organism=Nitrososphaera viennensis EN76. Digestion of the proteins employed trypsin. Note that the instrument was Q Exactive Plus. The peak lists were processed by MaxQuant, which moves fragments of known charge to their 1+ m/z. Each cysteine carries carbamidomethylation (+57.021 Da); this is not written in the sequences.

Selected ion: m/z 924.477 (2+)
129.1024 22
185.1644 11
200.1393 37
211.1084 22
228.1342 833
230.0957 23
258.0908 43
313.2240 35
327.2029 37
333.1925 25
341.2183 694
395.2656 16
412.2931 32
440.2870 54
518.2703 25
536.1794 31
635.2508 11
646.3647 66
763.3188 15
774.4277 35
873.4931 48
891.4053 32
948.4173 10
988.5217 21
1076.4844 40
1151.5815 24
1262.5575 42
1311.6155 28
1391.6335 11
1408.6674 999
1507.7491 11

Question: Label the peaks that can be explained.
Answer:
333.19: y2 +WK
518.27: y4 +GQ
646.36: y5 +K
774.43: y6 +Q
873.49: y7 +V
988.52: y8 +D
1151.58: y9 +Y
1311.62: y10 +C
1408.67: y11 +P
1507.75: y12 +V
228.13: b2 +IN
341.22: b3 +I
440.29: b4 +V
129.10: y1-H2O
1391.63: y11-NH3
211.11: b2-NH3
200.14: a2
313.22: a3
412.29: a4
230.10: int. PC-CO
258.09: int. PC
327.20: int. NIV
536.18: int. PCYD
635.25: int. PCYDV

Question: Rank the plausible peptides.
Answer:
1. INIVPCYDVQKGQWK (almost certain, 99%)

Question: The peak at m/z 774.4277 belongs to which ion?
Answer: Identity of m/z 774.4277: y6 - the last 6 residues (QKGQWK), charge 1+.